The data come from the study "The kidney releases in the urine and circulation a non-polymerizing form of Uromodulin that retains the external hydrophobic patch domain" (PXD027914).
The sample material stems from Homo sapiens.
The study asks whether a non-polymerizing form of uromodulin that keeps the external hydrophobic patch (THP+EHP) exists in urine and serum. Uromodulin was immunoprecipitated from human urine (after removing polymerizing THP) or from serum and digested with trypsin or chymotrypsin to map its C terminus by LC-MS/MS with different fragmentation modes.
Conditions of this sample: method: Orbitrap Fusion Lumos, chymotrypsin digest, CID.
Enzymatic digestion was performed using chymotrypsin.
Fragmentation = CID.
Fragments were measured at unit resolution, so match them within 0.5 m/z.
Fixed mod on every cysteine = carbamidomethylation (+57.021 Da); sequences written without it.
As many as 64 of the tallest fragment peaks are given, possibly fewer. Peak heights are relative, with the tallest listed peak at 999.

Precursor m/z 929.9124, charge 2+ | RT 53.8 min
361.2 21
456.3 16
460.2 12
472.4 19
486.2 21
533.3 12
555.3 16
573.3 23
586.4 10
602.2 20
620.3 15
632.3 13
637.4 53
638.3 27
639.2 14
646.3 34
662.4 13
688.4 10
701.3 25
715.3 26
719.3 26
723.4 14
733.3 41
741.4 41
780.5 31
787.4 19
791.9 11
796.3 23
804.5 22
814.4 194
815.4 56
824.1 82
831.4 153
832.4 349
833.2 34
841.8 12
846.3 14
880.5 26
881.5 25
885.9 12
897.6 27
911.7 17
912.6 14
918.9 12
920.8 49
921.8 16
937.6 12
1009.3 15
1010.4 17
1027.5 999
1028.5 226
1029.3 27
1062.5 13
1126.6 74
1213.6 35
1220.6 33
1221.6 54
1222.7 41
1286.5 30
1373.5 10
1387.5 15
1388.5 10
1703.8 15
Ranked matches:
1. VLSGDTCVPVGQCGCLH: 0.90
Error: -3.7 ppm
Explained intensity: 64%
Cleavages seen: 9 of 16
Protein match: IgGFc-binding protein (FCGBP, Q9Y6R7)
Organism: Homo sapiens
Observed mass: 1857.810 Da
Order not shown by the fragments: G4-T6, P9-V10, G11-Q12, G14-H17
Marked peaks: y_4 486.2; b_6 573.3; y_5 646.3; b_7-H2O 715.3; b_7 733.3; y_14²⁺ 780.5; a_8 804.5; b_8-H2O or y_7-NH3 814.4; y_15²⁺ 824.1; y_7 831.4; b_8 832.4; y_16²⁺ 880.5; y_9 1027.5; y_10 1126.6; b_12 1213.6; y_11 1286.5